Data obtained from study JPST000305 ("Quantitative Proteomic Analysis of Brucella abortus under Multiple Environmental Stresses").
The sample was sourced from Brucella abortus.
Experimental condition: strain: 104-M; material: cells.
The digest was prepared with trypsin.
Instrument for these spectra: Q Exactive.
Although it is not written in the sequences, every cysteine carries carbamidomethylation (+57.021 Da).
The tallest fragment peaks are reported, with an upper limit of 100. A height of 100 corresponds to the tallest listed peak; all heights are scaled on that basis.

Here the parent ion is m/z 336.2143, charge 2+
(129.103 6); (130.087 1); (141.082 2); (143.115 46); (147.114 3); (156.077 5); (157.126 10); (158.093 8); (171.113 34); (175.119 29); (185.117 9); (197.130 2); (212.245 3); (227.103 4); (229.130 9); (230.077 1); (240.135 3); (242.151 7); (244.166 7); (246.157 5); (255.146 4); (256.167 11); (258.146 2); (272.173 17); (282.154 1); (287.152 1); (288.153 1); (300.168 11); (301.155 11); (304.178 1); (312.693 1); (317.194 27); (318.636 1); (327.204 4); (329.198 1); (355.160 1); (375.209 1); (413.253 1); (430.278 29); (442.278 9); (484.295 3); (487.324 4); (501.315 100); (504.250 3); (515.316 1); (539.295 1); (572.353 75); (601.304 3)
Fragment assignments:
ion	m/z
y1 +R	175.119
y2 +A	246.157
y3 +A	317.194
y4 +L	430.278
y5 +A	501.315
y6 +A	572.353
b2 +VA	171.113
b3 +A	242.151
y1-NH3	158.093
y2-NH3	229.130
y3-NH3	300.168
y4-NH3	413.253
AAL internal	256.167
AALA internal	327.204
ID: VAALAAR - very high, 99%
Modified residues: none
Formula: C29H54N10O8
Backbone bonds with an ion: 6 of 6
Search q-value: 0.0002
Protein match: Glycine dehydrogenase (decarboxylating) (gcvP, P62920)
Location: 352-358
Order not shown by the fragments: none